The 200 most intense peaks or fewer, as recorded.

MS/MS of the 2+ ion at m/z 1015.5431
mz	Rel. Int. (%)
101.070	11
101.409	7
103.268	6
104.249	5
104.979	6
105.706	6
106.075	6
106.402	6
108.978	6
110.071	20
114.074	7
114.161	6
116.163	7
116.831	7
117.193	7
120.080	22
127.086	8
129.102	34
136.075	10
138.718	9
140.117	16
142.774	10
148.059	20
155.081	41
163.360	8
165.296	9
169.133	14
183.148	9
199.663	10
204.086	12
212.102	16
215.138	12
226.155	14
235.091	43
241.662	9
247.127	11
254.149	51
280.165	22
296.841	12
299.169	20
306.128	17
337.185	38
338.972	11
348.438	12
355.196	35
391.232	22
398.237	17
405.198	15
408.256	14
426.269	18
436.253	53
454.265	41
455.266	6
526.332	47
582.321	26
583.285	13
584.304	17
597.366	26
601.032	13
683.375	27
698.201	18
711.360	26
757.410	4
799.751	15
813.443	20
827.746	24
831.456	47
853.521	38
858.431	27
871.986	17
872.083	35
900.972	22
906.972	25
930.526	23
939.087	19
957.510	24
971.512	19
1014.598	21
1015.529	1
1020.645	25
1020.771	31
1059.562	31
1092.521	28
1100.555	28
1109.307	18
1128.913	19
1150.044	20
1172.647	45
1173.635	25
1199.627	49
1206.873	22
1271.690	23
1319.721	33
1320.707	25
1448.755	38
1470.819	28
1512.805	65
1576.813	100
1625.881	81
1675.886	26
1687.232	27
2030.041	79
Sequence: GPVTVQEFLEVKNALVASE [confident, 99%]
Mods: none; Elemental formula: C91H148N22O30; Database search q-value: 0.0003; Protein: GIT ArfGAP 2 (GIT2, E1BI41); Species: Bos taurus
Labelled peaks: 148.06 y1, 235.09 y2, 306.13 y3, 405.20 y4, 831.46 y8, 930.53 y9, 1059.56 y10, 1172.65 y11, 1319.72 y12, 1448.76 y13, 1576.81 y14, 1675.89 y15, 155.08 b2, 254.15 b3, 355.20 b4, 454.27 b5, 582.32 b6, 711.36 b7, 858.43 b8, 971.51 b9, 1100.56 b10, 1199.63 b11, 1512.81 b14, 1625.88 b15, 813.44 b15^2, 337.19 b4-18, 436.25 b5-18, 127.09 a2, 226.16 a3, 426.27 a5, 299.17 int(NAL), 398.24 int(NALV), 101.07 imm. Q, 120.08 imm. F, 455.27 b5 isotope

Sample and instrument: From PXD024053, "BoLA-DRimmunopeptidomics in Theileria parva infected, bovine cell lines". The sample originates from Bos taurus. No protease was used to prepare these peptides.